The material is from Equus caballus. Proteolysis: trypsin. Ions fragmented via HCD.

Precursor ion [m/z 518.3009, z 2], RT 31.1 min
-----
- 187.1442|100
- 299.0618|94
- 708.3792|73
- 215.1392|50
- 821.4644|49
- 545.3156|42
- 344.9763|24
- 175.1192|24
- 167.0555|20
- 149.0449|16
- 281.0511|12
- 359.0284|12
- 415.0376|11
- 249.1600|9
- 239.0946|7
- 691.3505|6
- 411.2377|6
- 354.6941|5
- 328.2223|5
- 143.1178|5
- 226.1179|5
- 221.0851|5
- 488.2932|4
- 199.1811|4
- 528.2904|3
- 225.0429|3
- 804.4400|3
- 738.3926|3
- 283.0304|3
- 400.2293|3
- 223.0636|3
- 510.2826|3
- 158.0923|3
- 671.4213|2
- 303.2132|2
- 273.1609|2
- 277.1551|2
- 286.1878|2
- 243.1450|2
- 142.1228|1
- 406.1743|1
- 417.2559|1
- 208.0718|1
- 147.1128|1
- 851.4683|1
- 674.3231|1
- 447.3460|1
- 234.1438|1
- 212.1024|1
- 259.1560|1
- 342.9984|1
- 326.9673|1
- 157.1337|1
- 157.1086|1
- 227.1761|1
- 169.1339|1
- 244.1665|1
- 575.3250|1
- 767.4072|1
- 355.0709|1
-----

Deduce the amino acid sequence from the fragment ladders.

Converting the precursor at m/z 518.3009 (2+) to neutral mass gives 1034.587 Da.

y ions: C-terminus first, starting mass water plus a proton (19.018):
y1 175.1192: +156.1014 = R
y2 303.2132: +128.0940 = K
y3 417.2559: +114.0427 = N
y4 488.2932: +71.0373 = A
y5 545.3156: +57.0224 = G
y6 708.3792: +163.0636 = Y
y7 821.4644: +113.0852 = L/I
What is left from the last y ion to MH+: 214.13 = maybe L/I + T; order not shown

b-ion ladder, read starting at the N-terminus, from a single proton (1.007):
b2 215.1392: +214.1319 = maybe L/I + T; order not shown
b3 328.2223: +113.0831 = L/I

From these steps alone: {214.1319}LYGANKR. Read L as L or I.

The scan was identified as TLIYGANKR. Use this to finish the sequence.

TL weighs 214.132, for the gap of 214.1319.
The whole peptide comes to 1034.587 Da, against 1034.587 measured.

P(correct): 0.99
Peak labels:
157.1086 y1-H2O
158.0923 y1-NH3
175.1192 y1
187.1442 a2
199.1811 internal LI-CO
215.1392 b2
227.1761 internal LI
243.1450 internal NK
249.1600 internal IY-CO
273.1609 y5²⁺
277.1551 internal IY
286.1878 y2-NH3
303.2132 y2
328.2223 b3
354.6941 y6²⁺
400.2293 y3-NH3
406.1743 internal YGAN
411.2377 y7²⁺
417.2559 y3
488.2932 y4
528.2904 y5-NH3
545.3156 y5
691.3505 y6-NH3
708.3792 y6
804.4400 y7-NH3
821.4644 y7